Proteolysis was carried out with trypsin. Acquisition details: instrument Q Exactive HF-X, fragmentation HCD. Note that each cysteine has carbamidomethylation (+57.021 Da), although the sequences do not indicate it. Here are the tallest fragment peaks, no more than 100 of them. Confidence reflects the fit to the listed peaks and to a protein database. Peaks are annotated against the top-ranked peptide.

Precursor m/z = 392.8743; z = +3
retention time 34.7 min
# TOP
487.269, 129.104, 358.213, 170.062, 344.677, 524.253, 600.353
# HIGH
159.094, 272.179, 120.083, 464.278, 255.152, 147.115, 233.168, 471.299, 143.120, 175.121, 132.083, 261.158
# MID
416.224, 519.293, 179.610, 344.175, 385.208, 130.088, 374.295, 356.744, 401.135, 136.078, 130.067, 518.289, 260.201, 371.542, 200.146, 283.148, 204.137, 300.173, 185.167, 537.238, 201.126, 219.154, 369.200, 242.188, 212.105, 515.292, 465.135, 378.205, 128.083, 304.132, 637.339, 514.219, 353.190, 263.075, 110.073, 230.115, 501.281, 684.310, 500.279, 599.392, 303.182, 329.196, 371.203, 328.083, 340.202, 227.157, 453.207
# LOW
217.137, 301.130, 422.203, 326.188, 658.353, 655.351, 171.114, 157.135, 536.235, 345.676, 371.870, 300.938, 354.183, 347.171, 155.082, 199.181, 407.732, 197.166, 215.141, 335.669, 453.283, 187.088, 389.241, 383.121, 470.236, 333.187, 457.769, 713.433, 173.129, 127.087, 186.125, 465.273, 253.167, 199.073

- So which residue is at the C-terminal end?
  Lysine, i.e. K.

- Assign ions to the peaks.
  y(1) +K	147.115
y(2) +G	204.137
y(3) +G	261.158
y(4) +P	358.213
y(4)(2+)	179.610
y(5) +L	471.299
y(6) +K	599.392
y(7)(2+) +L	356.744
y(10)(2+) +DSD	515.292
b(2) +M[Oxidation]D	263.075
b(4) +SD	465.135
y(1)-H2O	129.104
y(1)-NH3	130.088
y(2)-H2O	186.125
y(4)-H2O	340.202
b(2)-CH4SO	199.073
b(4)-CH4SO	401.135
b(5)-CH4SO	514.219
precursor-CH4SO(3+)	371.542

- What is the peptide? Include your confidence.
  M[Oxidation]DSDLKLPGGK
Assignment confidence: 99%
Close rivals: none

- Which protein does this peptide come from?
  Tagatose-6-phosphate kinase (pfkB, A0A7Z8CY49, Carnobacterium divergens), residues 28 to 38 (not unique: other genes encoding it, 1).

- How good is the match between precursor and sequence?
  The m/z calculates to 392.8692, so the error is +13.1 ppm.

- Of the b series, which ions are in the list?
  b2 and b4.